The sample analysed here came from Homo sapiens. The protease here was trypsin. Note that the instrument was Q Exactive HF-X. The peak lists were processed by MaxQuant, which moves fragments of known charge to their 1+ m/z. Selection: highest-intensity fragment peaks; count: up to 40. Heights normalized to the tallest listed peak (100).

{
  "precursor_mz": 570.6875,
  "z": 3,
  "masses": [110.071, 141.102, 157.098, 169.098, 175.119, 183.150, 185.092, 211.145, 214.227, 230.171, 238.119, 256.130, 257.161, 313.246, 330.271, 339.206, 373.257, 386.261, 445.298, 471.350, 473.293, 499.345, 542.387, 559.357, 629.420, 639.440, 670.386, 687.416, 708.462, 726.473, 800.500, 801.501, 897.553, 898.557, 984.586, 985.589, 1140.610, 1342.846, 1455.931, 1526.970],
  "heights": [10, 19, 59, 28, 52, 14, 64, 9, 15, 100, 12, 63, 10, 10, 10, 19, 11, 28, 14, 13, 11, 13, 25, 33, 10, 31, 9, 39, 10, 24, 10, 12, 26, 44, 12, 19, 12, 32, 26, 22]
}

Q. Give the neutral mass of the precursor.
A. Computed: 1709.041 Da. Method: (m/z − 1.00728) × 3.

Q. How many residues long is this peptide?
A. Residue count: 14.

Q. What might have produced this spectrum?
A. SPALK(tmt)SPLQSVVVR
Est. probability: 99%

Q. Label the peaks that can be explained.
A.
tag ion 230.171
b_2 185.092
b_3 256.130
a_2 157.098
y_1 175.119
y_6 687.416
y_5 559.357
internal-PALK(tmt) 639.440
internal-PA 169.098
y_8 897.553
internal-ALK(tmt) 542.387
b_5 726.473
internal-PLQ 339.206
internal-PA-CO 141.102
internal-K(tmt)S 445.298
internal-PL-CO 183.150
internal-LK(tmt) 471.350
y_9 984.586
b_3-H2O 238.119
y_3 373.257
internal-ALK(tmt)S 629.420
y_7 800.500
b_5-H2O 708.462
y_2-NH3 257.161
y_6-NH3 670.386
internal-PL 211.145

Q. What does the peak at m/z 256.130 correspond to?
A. The ion b_3 accounts for m/z 256.130: the first 3 residues (SPA), charge 1+.

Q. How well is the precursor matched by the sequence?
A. The theoretical m/z is 570.6874, which gives an error of +0.2 ppm.

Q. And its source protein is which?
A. Thyroid hormone receptor-associated protein 3 (THRAP3, Q9Y2W1), residues 248 to 261.

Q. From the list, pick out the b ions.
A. b2, b3 and b5.